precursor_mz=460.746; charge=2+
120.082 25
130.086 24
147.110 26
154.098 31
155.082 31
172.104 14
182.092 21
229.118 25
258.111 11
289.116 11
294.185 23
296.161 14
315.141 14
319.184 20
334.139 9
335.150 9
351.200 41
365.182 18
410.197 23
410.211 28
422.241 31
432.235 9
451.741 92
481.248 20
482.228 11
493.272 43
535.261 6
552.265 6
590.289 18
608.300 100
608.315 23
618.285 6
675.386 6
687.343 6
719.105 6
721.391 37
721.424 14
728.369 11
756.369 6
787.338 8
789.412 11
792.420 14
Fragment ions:
mz,ion
147.110,y1 +K
294.185,y2 +F
351.200,y3 +G
422.241,y4 +A
493.272,y5 +A
608.300,y6 +D
721.391,y7 +L
792.420,y8 +A
130.086,y1-NH3
590.289,y6-H2O
182.092,b2-H2O
296.161,b3-NH3
410.197,b4-H2O
481.248,b5-H2O
482.228,b5-NH3
552.265,b6-H2O
756.369,b8-H2O
172.104,a2
451.741,prec-H2O^2
229.118,internal-LD
120.082,imm(F)
Best match: QALDAAGFK 0.99
Modifications: none | Monoisotopic mass: 919.4763 Da | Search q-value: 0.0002 | Taxon: Escherichia coli

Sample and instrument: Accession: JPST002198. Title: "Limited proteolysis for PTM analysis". Protease for the digest: trypsin. The spectra were recorded on TripleTOF 5600.